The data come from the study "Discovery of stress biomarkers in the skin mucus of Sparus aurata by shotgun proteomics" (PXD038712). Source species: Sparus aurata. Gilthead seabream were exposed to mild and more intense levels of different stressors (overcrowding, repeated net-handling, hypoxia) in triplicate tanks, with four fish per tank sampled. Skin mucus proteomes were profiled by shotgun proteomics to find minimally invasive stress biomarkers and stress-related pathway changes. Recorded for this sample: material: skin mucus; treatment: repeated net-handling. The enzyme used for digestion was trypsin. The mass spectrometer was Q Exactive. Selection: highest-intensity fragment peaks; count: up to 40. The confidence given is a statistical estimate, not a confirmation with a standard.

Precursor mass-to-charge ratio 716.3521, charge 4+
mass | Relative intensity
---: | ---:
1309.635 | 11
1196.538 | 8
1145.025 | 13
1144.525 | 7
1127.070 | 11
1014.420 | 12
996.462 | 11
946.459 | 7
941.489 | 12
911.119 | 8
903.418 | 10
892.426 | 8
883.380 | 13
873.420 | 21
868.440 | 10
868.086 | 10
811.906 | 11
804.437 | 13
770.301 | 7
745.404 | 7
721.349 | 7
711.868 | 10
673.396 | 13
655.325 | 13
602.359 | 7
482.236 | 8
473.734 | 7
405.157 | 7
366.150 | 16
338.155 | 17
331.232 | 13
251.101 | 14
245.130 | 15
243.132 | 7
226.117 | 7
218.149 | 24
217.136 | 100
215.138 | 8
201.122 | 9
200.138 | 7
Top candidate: MIGGNHPC[Carbamidomethyl]FIIAEIGQNHQGDIEIAK, probable
Modified residues: carbamidomethylation on C8
Elemental formula: C124H196N36O38S2
Share of listed intensity explained: 62%
Bonds covered: 11 of 25
Species: Sparus aurata
Observed mass: 2861.379 Da
Order not fixed by the main ion series: G3-H6, P7-F9, A12-E13, G15-Q19, G20-E23, A25-K26
Ion assignments:
200.14	y(2)-H2O
201.12	y(2)-NH3
215.14	internal EI-CO
217.14	a(2)
218.15	y(2)
243.13	internal EI
245.13	b(2)
331.23	y(3)
366.15	internal GGNH
405.16	internal PC[Carbamidomethyl]F
655.33	y(12)++
711.87	y(13)++
745.40	y(7)
811.91	y(15)++
868.44	y(16)++
873.42	y(24)+++
911.12	y(25)+++
1014.42	b(9)
1127.07	y(20)++
1309.64	y(12)